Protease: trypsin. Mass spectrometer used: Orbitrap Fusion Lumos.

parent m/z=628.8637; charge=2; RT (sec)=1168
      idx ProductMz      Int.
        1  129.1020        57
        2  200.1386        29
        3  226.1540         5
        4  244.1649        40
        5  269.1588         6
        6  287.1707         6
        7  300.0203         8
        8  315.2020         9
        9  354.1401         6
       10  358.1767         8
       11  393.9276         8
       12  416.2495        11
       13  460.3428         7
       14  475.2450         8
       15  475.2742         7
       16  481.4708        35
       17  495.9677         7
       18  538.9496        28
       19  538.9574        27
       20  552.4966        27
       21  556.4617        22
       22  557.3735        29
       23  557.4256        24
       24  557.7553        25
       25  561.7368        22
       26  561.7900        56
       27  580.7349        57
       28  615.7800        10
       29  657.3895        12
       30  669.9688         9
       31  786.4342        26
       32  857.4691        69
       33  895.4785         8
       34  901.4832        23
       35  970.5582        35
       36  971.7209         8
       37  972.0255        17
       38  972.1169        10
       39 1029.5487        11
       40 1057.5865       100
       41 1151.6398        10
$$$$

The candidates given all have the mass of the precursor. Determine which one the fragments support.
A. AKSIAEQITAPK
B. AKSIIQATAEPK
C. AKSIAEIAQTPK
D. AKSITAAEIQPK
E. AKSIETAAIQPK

The answer is AKSIAEQITAPK, option A.

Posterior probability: 99%
Fragment matches:
129.1020: y1-H2O
200.1386: b2
226.1540: y2-H2O
244.1649: y2
269.1588: b3-H2O
287.1707: b3
315.2020: y3
416.2495: y4
657.3895: y6
786.4342: y7
857.4691: y8
970.5582: y9
1057.5865: y10